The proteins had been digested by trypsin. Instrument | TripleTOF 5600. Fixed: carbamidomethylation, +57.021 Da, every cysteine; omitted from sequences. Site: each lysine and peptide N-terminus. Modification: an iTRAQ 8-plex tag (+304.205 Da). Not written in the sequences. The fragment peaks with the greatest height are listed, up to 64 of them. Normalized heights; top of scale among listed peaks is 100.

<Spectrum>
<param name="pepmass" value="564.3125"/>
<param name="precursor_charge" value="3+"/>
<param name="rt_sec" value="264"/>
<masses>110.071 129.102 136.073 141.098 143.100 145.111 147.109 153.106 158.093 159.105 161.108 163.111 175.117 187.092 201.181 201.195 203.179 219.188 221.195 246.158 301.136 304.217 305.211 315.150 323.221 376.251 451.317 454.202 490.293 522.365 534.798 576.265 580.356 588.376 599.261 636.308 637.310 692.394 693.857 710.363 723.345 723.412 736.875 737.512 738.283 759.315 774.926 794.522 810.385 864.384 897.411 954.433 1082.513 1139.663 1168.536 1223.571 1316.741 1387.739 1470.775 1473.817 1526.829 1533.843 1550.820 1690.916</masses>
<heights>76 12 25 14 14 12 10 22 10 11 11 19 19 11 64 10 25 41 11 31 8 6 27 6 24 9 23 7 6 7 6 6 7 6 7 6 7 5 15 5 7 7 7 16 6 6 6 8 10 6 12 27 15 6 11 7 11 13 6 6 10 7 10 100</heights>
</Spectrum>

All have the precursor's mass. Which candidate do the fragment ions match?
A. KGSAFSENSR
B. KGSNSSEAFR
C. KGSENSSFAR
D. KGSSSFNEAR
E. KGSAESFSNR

Answer D: KGSSSFNEAR. Matched b and y ions: 6 for A, 6 for B, 7 for C, 10 for D and 6 for E.

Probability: 0.99
Explained peaks:
mz,ion
158.093,y1-NH3
175.117,y1
246.158,y2
305.211,tag ion
636.308,y5
723.345,y6
737.512,b1
794.522,b2
810.385,y7
897.411,y8
954.433,y9
1316.741,b7